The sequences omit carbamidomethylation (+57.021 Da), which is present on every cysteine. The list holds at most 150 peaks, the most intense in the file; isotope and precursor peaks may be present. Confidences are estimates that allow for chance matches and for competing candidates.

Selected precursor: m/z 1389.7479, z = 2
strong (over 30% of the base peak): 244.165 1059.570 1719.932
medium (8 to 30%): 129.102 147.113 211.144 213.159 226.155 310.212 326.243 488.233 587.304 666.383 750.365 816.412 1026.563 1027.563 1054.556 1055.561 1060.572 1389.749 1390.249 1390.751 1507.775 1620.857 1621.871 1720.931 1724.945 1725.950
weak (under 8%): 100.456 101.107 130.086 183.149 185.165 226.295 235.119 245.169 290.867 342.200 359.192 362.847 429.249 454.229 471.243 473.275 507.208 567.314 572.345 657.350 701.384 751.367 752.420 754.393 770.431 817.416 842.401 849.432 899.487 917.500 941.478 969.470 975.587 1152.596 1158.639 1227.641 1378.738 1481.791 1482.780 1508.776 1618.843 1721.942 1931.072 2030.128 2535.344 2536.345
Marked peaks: immonium K 101.107, y1-H2O 129.102, y1-NH3 130.086, y1 147.113, internal-PL-CO 183.149, a2 185.165, internal-PL 211.144, b2 213.159, y2-H2O 226.155, internal-HP 235.119, y2 244.165, y2 isotope 245.169, internal-LVP 310.212, b3 326.243, internal-LLD 342.200, y3 359.192, internal-PLNE 454.229, internal-LLDE 471.243, internal-PLVY 473.275, y4 488.233, internal-YVED 507.208, internal-PLNEL 567.314, internal-PLVYV 572.345, y5 587.304, internal-PLNELV 666.383, internal-PLVYVE 701.384, y6 750.365, y6 isotope 751.367, b7-H2O 752.420, b13(2+) 754.393, b7 770.431, y7 849.432, b8-H2O 899.487, b8 917.500, a9 1026.563, a9 isotope 1027.563, b9 1054.556, b9 isotope 1055.561, y9 1059.570, y9 isotope 1060.572, y10 1158.639, b12 1378.738, prec(2+) 1389.749, prec(2+) isotope 1390.249, prec(2+) 2nd isotope 1390.751, b13 1507.775, b13 isotope 1508.776, b14 1620.857, b14 isotope 1621.871, b15 1719.932, b15 isotope 1720.931, b15 2nd isotope 1721.942, y15 1724.945, y15 isotope 1725.950, b22 2535.344, b22 isotope 2536.345
Peptide call: IVLLDESFHPLNELVPLVYVEDPK (confidence 99%)
Mods: none; Formula: C131H204N28O38; Calculated monoisotopic mass: 2777.4891 Da; Precursor mass error: -2.8 ppm; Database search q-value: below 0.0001; Protein's organism: Bos taurus; Measured neutral mass: 2777.481 Da; Stretches of unproven order: I1-V2, L4-S7, P10-N12, P16-L17

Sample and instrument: Biological source: Mus musculus. The sample: strain: NIH3T3; material: cell lysate; extract: biotinylated 20(S)-hydroxycholesterol probe pulldown. Digestion protease: trypsin. The fragmentation method was HCD.